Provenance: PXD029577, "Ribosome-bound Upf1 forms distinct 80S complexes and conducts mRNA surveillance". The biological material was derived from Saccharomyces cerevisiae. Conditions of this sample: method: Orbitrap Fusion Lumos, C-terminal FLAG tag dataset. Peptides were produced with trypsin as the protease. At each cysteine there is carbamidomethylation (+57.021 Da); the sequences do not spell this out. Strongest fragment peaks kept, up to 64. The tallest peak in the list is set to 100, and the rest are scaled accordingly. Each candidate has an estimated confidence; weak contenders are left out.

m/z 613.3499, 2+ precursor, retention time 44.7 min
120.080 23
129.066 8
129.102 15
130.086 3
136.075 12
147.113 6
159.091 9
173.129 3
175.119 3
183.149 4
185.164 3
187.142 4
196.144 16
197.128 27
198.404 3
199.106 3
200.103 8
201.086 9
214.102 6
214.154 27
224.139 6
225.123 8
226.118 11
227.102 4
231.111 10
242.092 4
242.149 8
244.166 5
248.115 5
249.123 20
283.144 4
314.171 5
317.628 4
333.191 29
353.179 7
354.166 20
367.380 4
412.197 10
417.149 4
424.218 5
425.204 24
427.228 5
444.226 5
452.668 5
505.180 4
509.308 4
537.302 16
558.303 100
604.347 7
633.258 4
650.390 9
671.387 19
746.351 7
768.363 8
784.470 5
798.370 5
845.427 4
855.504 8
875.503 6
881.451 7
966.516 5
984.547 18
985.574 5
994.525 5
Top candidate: QIEALIPQWK
Match probability: 0.99
Other possibilities: -
Theoretical neutral mass: 1224.6867 Da | Error: -1.2 ppm | Cleavages seen: 7 of 9 | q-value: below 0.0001 | Protein: mRNA transport regulator MTR10 (MTR10, Q99189) | Residues: 606-615 | Species: Saccharomyces cerevisiae | Precursor neutral mass: 1224.685 Da | Order taken from the database: Q1-I2, P7-Q8
Interpreted peaks:
120.080 23 ?
129.066 8 ?
129.102 15 y1-18
130.086 3 y1-17
136.075 12 ?
147.113 6 y1
159.091 9 W immonium
173.129 3 ?
175.119 3 ?
183.149 4 ?
185.164 3 ?
187.142 4 ?
196.144 16 ?
197.128 27 ?
198.404 3 ?
199.106 3 ?
200.103 8 ?
201.086 9 int. EA
214.102 6 ?
214.154 27 a2
224.139 6 b2-18
225.123 8 b2-17
226.118 11 int. PQ
227.102 4 ?
231.111 10 ?
242.092 4 ?
242.149 8 b2
244.166 5 ?
248.115 5 ?
249.123 20 ?
283.144 4 ?
314.171 5 int. IEA
317.628 4 ?
333.191 29 y2
353.179 7 b3-18
354.166 20 b3-17
367.380 4 ?
412.197 10 int. PQW
417.149 4 ?
424.218 5 b4-18
425.204 24 b4-17
427.228 5 ?
444.226 5 y3-17
452.668 5 ?
505.180 4 ?
509.308 4 ?
537.302 16 b5-18
558.303 100 y4
604.347 7 precursor-18^2+
633.258 4 ?
650.390 9 b6-18
671.387 19 y5
746.351 7 ?
768.363 8 ?
784.470 5 y6
798.370 5 ?
845.427 4 ?
855.504 8 y7
875.503 6 b8-18
881.451 7 ?
966.516 5 ?
984.547 18 y8
985.574 5 ?
994.525 5 ?